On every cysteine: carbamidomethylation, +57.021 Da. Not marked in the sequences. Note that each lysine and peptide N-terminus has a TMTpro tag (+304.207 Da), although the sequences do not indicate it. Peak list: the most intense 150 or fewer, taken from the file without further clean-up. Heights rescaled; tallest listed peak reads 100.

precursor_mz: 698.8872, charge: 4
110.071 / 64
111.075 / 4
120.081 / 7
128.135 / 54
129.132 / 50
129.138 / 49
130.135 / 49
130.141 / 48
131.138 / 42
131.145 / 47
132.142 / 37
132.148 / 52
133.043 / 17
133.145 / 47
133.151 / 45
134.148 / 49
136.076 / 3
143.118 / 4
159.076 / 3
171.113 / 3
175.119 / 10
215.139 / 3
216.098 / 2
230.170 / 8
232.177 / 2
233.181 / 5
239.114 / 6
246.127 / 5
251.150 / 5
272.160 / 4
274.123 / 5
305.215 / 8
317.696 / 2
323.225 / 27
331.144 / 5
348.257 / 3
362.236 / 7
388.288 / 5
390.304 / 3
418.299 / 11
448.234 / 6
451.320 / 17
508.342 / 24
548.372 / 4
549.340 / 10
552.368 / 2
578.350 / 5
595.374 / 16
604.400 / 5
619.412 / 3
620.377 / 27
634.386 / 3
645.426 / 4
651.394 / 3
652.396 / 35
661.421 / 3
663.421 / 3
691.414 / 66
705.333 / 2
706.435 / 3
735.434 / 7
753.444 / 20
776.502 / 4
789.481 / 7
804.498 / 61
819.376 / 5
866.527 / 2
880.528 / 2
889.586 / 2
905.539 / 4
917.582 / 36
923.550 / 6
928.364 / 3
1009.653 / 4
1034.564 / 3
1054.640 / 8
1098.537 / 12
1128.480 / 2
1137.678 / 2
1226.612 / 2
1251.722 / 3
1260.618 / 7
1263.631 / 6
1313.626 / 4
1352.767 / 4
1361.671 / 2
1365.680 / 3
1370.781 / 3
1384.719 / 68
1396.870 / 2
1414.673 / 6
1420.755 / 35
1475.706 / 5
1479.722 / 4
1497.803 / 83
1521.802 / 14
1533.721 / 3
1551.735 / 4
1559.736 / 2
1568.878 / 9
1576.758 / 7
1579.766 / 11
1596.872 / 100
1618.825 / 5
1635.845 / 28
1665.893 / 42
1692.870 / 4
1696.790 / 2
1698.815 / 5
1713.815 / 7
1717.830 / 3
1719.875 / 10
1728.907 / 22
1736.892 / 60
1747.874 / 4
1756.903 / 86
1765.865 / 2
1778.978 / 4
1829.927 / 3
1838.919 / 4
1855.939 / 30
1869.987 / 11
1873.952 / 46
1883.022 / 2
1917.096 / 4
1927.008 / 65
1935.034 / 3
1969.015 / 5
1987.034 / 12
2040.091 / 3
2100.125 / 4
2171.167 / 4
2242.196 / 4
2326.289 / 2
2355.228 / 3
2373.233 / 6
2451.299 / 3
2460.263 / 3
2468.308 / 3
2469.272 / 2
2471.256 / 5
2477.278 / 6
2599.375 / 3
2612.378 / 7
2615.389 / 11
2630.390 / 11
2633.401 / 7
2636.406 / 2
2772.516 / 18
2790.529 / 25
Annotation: reporter at 128.135, reporter at 129.132, reporter at 129.138, reporter at 130.135, reporter at 130.141, reporter at 131.138, reporter at 131.145, reporter at 132.142, reporter at 132.148, C(cam) immonium at 133.043, reporter at 133.145, reporter at 133.151, reporter at 134.148, Y immonium at 136.076, int(GLT) at 272.160, whole tag at 305.215, y4-H2O++ at 317.696, int(CIG) at 331.144, b1 at 362.236, y1 at 451.320, y2 at 508.342, y3-NH3 at 578.350, y3 at 595.374, y4-H2O at 634.386, y4 at 652.396, y5-H2O at 735.434, y5 at 753.444, y6 at 866.527, b6 at 880.528, y7-H2O at 905.539, y7 at 923.550, b10 at 1384.719, b11 at 1497.803, a12 at 1568.878, b12 at 1596.872, a13 at 1728.907, b13 at 1756.903, b14 at 1869.987, b15 at 1927.008, b16 at 2040.091
Sequence: GPPPARPEYDLVCIGLTGSGK
Conf.: firm
Elemental formula: C112[13C]14H204N28[15N]4O36S; Error: +0.3 ppm; Intensity explained: 54%; Bond coverage: 13 of 20; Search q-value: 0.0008; Neutral mass: 2791.520 Da; Order not fixed by the main ion series: P2-R6, P7-D10

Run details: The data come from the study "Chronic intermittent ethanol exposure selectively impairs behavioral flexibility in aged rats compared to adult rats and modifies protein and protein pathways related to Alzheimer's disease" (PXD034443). The sample under study is from Rattus norvegicus. Enzyme used for proteolysis: trypsin. MS/MS acquired on Q Exactive HF.